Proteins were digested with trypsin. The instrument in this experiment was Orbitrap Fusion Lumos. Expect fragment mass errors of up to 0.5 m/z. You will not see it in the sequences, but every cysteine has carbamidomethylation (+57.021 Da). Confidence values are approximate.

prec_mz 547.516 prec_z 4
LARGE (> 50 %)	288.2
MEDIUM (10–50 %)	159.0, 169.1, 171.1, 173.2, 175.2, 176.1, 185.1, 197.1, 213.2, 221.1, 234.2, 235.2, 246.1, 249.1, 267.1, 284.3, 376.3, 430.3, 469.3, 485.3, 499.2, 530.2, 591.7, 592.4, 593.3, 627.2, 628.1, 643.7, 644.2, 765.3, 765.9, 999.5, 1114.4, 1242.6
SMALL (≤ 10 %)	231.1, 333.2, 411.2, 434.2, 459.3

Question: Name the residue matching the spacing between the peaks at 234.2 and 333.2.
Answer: Between the peaks lies a gap of 99.0, matching valine (V), for which the residue mass is 99.1.

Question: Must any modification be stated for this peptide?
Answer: No, nothing to report.

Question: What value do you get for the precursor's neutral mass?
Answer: By the relation M = (m/z − 1.00728) × 4, M is 2186.035 Da.

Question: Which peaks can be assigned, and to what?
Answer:
234.2,y2
333.2,y3
430.3,y4
411.2,y7^2
499.2,b7^2
591.7,b9^2
627.2,b10^2
267.1,a2
159.0,imm W

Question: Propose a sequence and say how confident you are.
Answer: MYQHHNWQGALLDYPVSK, 0.99